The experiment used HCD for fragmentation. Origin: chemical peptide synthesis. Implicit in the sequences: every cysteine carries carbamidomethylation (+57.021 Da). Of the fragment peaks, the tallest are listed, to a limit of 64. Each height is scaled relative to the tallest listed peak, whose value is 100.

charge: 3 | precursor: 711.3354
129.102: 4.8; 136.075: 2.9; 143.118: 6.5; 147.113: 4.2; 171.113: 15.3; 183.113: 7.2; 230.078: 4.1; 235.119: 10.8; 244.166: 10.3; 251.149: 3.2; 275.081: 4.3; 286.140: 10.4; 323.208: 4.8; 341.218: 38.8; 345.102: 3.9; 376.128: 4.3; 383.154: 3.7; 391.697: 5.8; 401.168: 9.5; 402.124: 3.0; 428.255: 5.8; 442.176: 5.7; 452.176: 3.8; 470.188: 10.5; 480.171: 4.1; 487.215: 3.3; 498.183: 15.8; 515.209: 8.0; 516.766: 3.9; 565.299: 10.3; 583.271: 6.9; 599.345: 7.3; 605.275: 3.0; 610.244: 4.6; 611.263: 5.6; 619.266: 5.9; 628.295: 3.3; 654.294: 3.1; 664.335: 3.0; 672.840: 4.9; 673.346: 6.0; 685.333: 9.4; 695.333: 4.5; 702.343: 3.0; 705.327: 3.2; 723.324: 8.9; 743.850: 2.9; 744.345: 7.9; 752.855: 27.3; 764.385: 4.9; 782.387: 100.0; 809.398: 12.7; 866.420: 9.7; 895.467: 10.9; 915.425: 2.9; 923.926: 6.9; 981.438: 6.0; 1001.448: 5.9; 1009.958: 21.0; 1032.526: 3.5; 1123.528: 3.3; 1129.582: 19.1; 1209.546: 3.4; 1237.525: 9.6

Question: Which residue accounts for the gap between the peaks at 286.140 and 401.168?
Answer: The match is aspartate (D): gap 115.028, residue mass 115.027.

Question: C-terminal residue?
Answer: K = lysine.

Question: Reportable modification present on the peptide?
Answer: The answer is no.

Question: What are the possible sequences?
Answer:
  LGDDNLCNTPHLPPCSPPK | 99%

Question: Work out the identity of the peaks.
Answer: 147.113 y1+, 244.166 y2+, 341.218 y3+, 428.255 y4+, 685.333 y6+, 782.387 y7+, 391.697 y7++, 895.467 y8+, 1032.526 y9+, 516.766 y9++, 1129.582 y10+, 565.299 y10++, 672.840 y12++, 752.855 y13++, 809.398 y14++, 866.420 y15++, 923.926 y16++, 981.438 y17++, 1009.958 y18++, 171.113 b2+, 286.140 b3+, 401.168 b4+, 515.209 b5+, 628.295 b6+, 1237.525 b11+, 619.266 b11++, 129.102 y1-H2O+, 323.208 y3-H2O+, 743.850 y13-H2O++, 744.345 y13-NH3++, 915.425 y16-NH3++, 1001.448 y18-NH3++, 383.154 b4-H2O+, 498.183 b5-NH3+, 611.263 b6-NH3+, 143.118 a2+, 487.215 a5+, 705.327 parent-H2O+++, 230.078 int(DN), 235.119 int(PH), 251.149 int(HL), 275.081 int(CN), 345.102 int(DDN), 376.128 int(CNT), 402.124 int(GDDN), 442.176 int(PPCS), 702.343 int(PHLPPC), 673.346 y12++ M+1

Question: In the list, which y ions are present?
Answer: y1, y2, y3, y4, y6, y7, y8, y9, y10, y12, y13, y14, y15, y16, y17 and y18.